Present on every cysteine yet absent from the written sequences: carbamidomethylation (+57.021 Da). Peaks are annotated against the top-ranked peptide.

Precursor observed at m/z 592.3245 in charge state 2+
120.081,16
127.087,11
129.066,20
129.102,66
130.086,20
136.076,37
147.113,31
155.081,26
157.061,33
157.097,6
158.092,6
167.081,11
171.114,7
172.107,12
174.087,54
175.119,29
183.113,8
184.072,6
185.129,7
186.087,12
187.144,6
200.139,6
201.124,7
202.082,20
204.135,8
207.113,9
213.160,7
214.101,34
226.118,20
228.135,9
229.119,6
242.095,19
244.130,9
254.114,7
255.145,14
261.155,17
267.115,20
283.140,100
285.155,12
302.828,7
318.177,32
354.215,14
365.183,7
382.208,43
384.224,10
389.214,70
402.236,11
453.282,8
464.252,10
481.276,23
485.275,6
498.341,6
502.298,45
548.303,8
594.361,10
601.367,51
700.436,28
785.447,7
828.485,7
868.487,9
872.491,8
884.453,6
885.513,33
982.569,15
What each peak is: y1 +K 147.113 | y2 +N 261.155 | y3 +G 318.177 | y4 +A 389.214 | y5 +I 502.298 | y6 +V 601.367 | y7 +V 700.436 | y9 +GQ 885.513 | y10 +P 982.569 | b2 +NS 202.082 | y1-H2O 129.102 | y1-NH3 130.086 | y2-NH3 244.130 | y5-NH3 485.275 | y9-NH3 868.487 | b2-H2O 184.072 | a2 174.087 | int. PGQ 283.140 | int. GQV 285.155 | int. PGQV 382.208 | int. GQVV 384.224 | int. PGQVV 481.276 | int. PGQVVI 594.361
Possible sequences:
#1 NSPGQVVIAGNK: 99%
PTMs: none
Formula: C50H86N16O17
Backbone bonds with an ion: 9 of 11
Organism: Proteus mirabilis
Observed mass: 1182.634 Da

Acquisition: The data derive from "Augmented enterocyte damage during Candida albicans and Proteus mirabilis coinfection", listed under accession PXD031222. Species listed for the study: Candida albicans and Proteus mirabilis HI4320. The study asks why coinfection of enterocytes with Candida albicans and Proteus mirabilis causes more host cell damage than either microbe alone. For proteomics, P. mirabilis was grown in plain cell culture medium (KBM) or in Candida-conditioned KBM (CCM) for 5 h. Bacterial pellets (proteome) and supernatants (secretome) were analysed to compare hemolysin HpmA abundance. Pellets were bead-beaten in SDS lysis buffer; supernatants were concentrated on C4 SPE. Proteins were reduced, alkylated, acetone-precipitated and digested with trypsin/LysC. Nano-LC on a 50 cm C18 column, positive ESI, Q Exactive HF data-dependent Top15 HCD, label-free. Proteolysis was carried out with trypsin. Which instrument? Q Exactive HF.